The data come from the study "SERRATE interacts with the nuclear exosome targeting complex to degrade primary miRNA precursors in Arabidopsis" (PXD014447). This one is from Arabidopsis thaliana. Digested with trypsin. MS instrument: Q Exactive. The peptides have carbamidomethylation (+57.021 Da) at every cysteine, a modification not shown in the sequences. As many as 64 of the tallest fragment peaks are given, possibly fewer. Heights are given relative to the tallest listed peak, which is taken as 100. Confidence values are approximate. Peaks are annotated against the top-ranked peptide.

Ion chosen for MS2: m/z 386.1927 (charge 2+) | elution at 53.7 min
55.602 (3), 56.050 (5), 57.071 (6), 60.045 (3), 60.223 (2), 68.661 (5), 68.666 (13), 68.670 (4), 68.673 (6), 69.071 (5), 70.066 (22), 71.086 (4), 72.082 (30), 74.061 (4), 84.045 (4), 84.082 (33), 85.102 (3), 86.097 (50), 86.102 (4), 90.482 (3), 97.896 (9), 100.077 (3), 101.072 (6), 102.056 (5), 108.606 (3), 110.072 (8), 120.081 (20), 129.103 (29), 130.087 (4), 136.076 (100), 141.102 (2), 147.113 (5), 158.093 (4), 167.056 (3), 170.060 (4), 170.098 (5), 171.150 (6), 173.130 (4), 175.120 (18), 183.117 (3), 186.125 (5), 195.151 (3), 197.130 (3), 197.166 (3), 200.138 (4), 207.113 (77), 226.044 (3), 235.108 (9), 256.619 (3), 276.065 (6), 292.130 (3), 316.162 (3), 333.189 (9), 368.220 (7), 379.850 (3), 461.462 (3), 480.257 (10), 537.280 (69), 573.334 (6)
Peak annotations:
y(1) 175.120
y(3) 333.189
y(4) 480.257
y(5) 537.280
b(2) 235.108
b(3) 292.130
y(1)-NH3 158.093
y(3)-NH3 316.162
a(2) 207.113
immonium T 74.061
immonium F 120.081
immonium Y 136.076
Possible peptides:
1) AYGFGTR, probability 95%
Mods: none | Formula: C35H50N10O10 | Share of listed intensity explained: 48% | Bond coverage: 4 of 6 | Residues the ladder does not order: A1-Y2, G5-T6